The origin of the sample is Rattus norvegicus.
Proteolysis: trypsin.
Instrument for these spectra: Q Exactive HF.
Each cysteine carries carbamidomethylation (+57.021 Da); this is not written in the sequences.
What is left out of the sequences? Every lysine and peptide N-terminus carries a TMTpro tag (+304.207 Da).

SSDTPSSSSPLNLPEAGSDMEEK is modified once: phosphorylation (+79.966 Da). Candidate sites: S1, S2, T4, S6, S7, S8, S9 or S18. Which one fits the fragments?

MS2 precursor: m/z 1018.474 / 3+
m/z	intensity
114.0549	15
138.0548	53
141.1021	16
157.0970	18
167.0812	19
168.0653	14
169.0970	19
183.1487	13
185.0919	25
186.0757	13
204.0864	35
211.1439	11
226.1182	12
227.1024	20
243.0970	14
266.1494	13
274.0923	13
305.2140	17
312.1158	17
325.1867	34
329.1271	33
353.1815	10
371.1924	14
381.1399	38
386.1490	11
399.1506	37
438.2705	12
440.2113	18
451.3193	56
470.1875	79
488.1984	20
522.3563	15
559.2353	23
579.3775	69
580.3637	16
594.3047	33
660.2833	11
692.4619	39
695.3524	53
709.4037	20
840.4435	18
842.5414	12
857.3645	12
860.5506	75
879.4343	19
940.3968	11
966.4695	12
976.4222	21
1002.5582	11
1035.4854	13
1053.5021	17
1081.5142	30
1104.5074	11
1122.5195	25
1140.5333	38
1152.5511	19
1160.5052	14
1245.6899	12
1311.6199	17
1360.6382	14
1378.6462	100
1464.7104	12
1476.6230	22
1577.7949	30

site: S18 | peptide: SSDTPSSSSPLNLPEAGS(ph)DMEEK. For b9 at 1140.5333, y10 at 1476.6230 and b13 at 1577.7949, S18 gives a match and placement on S9 gives none. The ions b9 at 1140.5333, y10 at 1476.6230 and b13 at 1577.7949 fit S18 and not S8. The evidence from b9 at 1140.5333, y10 at 1476.6230 and b13 at 1577.7949 fits S18 and not S7.

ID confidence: confident, 99%
Identified fragments:
* 305.2140 = whole tag
* 325.1867 = internal-PLN
* 438.2705 = internal-PLNL
* 451.3193 = y1
* 580.3637 = y2
* 594.3047 = b3
* 695.3524 = b4
* 709.4037 = y3
* 840.4435 = y4
* 879.4343 = b6
* 966.4695 = b7
* 1035.4854 = b8-H2O
* 1053.5021 = b8
* 1081.5142 = y7-H3PO4
* 1122.5195 = b9-H2O
* 1140.5333 = b9
* 1152.5511 = y8-H3PO4
* 1378.6462 = y10-H3PO4
* 1464.7104 = b12
* 1476.6230 = y10
* 1577.7949 = b13